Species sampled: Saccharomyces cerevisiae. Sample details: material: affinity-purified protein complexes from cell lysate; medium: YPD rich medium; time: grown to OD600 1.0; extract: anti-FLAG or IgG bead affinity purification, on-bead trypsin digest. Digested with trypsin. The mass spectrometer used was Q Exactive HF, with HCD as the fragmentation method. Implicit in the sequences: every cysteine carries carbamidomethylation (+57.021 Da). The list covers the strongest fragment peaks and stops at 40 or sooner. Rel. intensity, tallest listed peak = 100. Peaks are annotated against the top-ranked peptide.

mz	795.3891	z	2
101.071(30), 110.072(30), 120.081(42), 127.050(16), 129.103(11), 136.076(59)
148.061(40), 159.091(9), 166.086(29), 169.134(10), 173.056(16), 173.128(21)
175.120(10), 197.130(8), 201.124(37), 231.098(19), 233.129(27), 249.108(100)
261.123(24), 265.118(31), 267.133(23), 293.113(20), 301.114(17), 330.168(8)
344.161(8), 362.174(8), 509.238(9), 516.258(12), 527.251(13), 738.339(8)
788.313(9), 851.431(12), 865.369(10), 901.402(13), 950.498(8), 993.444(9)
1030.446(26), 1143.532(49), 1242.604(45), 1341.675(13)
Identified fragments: 110.072: Imm-H, 136.076: Imm-Y, 148.061: y1, 173.128: internal VT-CO, 201.124: internal VT, 231.098: y2-H2O, 249.108: y2, 265.118: a2, 293.113: b2, 330.168: y3-H2O, 788.313: b7, 901.402: b8, 1030.446: b9, 1143.532: b10, 1242.604: b11, 1341.675: b12
Rank 1: YESSPSHIELVVTE
Match probability: 0.99
Runners-up: -
Modifications: none | Chemical formula: C70H108N16O26 | Share of listed intensity explained: 59% | Bond coverage: 8 of 13 | Cleavage: one end was not made by the enzyme